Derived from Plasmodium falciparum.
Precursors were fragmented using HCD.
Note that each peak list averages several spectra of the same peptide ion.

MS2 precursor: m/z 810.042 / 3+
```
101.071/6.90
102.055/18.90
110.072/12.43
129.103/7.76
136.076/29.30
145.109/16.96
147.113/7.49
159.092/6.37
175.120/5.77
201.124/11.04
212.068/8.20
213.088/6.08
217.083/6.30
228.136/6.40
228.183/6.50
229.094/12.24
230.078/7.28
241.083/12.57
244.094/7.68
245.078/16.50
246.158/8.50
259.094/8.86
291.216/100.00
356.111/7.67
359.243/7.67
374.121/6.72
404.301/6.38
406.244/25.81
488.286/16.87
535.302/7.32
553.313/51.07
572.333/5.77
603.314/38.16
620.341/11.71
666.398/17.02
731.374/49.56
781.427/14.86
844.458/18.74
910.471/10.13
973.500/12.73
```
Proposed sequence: (itraq4)-TLEDQLEGDDEEEDIFDK(itraq4), 99%
Formula: C97[13C]6H158N22[15N]2O43 | Calculated mass: 2427.1057 Da | Cleavages seen: 13 of 17 | Order not fixed by the main ion series: G8-E12
Annotated peaks:
immonium Q: 101.071
immonium E: 102.055
whole tag: 145.109
int. ED-CO: 217.083
int. EE-H2O: 241.083
int. DQ: 244.094
int. ED: 245.078
b1: 246.158
int. EE: 259.094
y1: 291.216
int. DEE-H2O: 356.111
b2: 359.243
int. DEE: 374.121
y2: 406.244
b3: 488.286
y3-H2O: 535.302
y3: 553.313
b4: 603.314
y4: 666.398
b5: 731.374
y5: 781.427
b6: 844.458
y6: 910.471
b7: 973.500